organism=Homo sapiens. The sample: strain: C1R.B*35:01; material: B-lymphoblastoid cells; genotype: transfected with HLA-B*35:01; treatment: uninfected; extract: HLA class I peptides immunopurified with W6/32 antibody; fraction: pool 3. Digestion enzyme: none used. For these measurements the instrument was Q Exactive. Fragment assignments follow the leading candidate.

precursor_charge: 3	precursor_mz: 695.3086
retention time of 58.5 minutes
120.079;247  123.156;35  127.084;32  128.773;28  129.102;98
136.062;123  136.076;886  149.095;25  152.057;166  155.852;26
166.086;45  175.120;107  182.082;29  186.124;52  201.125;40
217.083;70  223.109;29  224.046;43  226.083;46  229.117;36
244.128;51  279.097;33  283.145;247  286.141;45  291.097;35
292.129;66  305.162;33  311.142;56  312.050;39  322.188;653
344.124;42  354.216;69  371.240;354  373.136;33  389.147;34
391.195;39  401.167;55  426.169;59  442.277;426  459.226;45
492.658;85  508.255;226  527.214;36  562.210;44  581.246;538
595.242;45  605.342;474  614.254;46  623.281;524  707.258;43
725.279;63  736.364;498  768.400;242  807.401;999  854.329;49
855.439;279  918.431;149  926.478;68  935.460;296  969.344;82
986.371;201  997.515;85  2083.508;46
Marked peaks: y7 807.40, imm Y 136.08, y2 322.19, y5 623.28, y6 736.36, y8 935.46, imm F 120.08, a2 283.15, y4 508.26, b8 986.37, y8-NH3 918.43, y1 175.12, b8-NH3 969.34, DT internal 217.08, YQ internal 292.13, b6-H2O 725.28, b3 426.17, b2 311.14, b7-H2O 854.33, b5 614.25, y8-H2O(2+) 459.23, LD-CO internal 201.13, b4 527.21, LD internal 229.12, y2-NH3 305.16, EEN internal 373.14, YD internal 279.10
Rank 1: FYDTSEENYQALDADFR
Match probability: 99%
PTMs: none
Precursor error: +11.2 ppm
Intensity explained: 60%
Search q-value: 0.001
Source protein: Cell division cycle 5-like protein (CDC5L, Q99459)
Position in protein: 224-240
Taxon: Homo sapiens
Measured neutral mass: 2082.904 Da